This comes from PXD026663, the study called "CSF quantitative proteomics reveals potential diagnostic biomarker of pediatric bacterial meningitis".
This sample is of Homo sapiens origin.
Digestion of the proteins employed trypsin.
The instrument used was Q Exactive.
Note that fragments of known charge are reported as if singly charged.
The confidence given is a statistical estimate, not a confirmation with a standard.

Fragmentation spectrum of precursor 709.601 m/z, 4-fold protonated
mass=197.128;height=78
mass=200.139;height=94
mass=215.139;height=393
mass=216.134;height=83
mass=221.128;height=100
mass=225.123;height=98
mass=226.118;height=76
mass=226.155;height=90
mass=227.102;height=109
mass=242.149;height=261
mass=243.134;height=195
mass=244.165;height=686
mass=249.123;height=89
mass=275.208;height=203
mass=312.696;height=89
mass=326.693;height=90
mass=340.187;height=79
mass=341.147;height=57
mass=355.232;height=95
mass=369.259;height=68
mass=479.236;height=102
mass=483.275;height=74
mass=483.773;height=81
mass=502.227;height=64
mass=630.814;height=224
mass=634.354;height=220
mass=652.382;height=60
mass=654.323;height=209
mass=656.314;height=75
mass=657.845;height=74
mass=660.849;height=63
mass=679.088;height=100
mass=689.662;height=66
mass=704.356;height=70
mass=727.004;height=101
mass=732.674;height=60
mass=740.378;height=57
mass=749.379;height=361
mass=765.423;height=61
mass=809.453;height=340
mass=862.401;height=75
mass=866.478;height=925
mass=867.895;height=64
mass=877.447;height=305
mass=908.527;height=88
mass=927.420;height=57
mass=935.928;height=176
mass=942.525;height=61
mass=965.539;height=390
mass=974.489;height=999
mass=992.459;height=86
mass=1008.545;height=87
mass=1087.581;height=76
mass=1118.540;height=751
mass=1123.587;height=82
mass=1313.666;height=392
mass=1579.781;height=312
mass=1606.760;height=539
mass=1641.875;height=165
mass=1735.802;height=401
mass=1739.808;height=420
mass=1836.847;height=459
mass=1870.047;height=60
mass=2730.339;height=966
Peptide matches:
* LVRPE[Carbamidomethyl]VDVMC[Carbamidomethyl]TAFHDNEETFLKK | 0.30
* [Carbamidomethyl]-LVRPEVDVMC[Carbamidomethyl]TAFHDNEETFLKK | 0.05
* another sequence or form | 0.65
Observed mass: 2834.375 Da
Fragment assignments (first sequence):
- y2, 275.208
- y8, 1008.545
- y10^2, 630.814
- y11^2, 704.356
- y13, 1579.781
- y14, 1739.808
- y15^2, 935.928
- b3, 369.259
- b5, 652.382
- b5^2, 326.693
- b7, 866.478
- b8, 965.539
- b8^2, 483.275
- y15-NH3^2, 927.420
- b8^2 M+1, 483.773